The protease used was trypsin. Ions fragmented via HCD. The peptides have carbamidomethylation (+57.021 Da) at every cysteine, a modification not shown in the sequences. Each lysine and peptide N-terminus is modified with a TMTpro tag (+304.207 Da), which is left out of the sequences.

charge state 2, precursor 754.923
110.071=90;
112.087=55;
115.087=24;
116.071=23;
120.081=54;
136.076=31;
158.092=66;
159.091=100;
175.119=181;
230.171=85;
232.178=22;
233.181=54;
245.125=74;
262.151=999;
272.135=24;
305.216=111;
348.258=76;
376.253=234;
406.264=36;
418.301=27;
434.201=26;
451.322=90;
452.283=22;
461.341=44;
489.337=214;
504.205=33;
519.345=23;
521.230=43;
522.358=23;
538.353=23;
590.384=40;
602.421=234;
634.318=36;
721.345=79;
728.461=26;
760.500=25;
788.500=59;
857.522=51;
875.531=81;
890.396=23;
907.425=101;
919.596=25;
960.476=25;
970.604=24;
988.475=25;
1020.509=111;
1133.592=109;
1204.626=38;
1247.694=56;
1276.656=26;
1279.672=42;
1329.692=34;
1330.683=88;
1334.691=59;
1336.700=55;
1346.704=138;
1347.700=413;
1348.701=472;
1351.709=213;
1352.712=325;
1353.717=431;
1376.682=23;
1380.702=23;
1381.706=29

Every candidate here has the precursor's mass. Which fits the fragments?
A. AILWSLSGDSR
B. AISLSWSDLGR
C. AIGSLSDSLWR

A.

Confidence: confident, 99%
Fragment ions:
175.119  y1 +R
262.151  y2 +S
434.201  y4 +GD
521.230  y5 +S
634.318  y6 +L
721.345  y7 +S
907.425  y8 +W
1020.509  y9 +L
1133.592  y10 +I
376.253  b1 +A
489.337  b2 +I
602.421  b3 +L
788.500  b4 +W
875.531  b5 +S
1247.694  b9
158.092  y1-NH3
245.125  y2-NH3
504.205  y5-NH3
890.396  y8-NH3
857.522  b5-H2O
970.604  b6-H2O
348.258  a1
461.341  a2
760.500  a4
112.087  imm R-NH3
159.091  imm W
305.216  cleaved tag